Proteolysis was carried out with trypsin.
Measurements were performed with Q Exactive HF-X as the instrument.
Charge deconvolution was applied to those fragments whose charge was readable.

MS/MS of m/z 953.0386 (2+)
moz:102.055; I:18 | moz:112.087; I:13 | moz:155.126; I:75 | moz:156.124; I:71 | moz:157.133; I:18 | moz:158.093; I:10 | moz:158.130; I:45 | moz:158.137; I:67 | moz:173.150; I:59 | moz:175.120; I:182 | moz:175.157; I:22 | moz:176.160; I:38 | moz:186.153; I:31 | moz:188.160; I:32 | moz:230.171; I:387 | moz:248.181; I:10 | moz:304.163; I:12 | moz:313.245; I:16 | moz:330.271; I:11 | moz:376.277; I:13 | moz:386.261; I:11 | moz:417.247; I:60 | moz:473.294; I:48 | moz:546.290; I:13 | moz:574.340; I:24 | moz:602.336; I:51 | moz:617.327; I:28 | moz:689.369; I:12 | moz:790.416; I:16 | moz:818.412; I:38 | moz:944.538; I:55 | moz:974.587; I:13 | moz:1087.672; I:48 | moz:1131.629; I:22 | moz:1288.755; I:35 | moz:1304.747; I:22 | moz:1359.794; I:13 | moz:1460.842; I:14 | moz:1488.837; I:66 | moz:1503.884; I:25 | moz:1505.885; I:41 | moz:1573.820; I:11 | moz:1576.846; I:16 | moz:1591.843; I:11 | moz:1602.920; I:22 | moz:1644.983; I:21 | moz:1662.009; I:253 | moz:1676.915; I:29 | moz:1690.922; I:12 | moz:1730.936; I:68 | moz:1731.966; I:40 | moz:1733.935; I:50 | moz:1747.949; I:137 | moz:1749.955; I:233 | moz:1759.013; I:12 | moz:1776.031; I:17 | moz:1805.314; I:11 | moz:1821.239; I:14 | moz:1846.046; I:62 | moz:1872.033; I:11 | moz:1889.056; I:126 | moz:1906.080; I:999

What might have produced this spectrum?
(ac)-SDK(tmt)SELK(tmt)AELER
Reliability: high, 99%
Alternative assignments: none

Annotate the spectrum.
whole tag at 230.171; y1 at 175.120; b9 at 1488.837; y3 at 417.247; b3 at 602.336; y7 at 1087.672; b5 at 818.412; b7 at 1288.755; y5 at 617.327; a3 at 574.340; a1 at 102.055; y11 at 1776.031; a5 at 790.416; a9 at 1460.842; immonium R-NH3 at 112.087; y4 at 546.290; y6 at 974.587; b8 at 1359.794; y11-NH3 at 1759.013; b4 at 689.369; y2 at 304.163; y1-NH3 at 158.093

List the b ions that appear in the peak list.
b3, b4, b5, b7, b8 and b9.

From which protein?
Cytoplasmic dynein 1 intermediate chain 2 (DYNC1I2, Q13409), residues 2 to 13.

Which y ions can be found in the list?
y1, y2, y3, y4, y5, y6, y7 and y11.